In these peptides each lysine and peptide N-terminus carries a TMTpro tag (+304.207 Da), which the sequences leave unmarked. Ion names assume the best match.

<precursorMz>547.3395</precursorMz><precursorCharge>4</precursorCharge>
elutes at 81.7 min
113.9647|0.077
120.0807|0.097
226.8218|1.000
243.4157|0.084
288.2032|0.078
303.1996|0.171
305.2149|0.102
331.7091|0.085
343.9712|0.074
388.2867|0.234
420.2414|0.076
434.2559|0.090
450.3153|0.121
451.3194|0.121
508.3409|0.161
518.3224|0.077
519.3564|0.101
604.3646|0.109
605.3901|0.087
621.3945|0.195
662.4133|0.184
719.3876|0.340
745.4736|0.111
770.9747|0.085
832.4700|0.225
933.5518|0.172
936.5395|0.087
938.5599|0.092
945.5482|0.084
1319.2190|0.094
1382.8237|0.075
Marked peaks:
451.3194	y1
508.3409	y2
605.3901	y3
303.1996	y3 2+
662.4133	y4
331.7091	y4 2+
621.3945	y6 2+
420.2414	b1
719.3876	b4
832.4700	b5
945.5482	b6
120.0807	immonium F
305.2149	whole tag
Putative peptide: DIGELIFKGPGK
Probability: 0.85
Not ruled out: DLGELIFKGPGK (0.15)
Mass error: -0.2 ppm; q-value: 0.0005; Source protein: Uncharacterized protein (Bd2306, Q6MKS7); Taxon: Bdellovibrio bacteriovorus; Stretches of unproven order: I2-E4, F7-K8

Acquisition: Source organism: Bdellovibrio bacteriovorus HD100. Experimental condition: strain: HD100 and K-12 MG1655; material: cell pellet; genotype: wild type; medium: Ca/HEPES buffer. The enzyme used for digestion was trypsin. Measured on Orbitrap Fusion Lumos.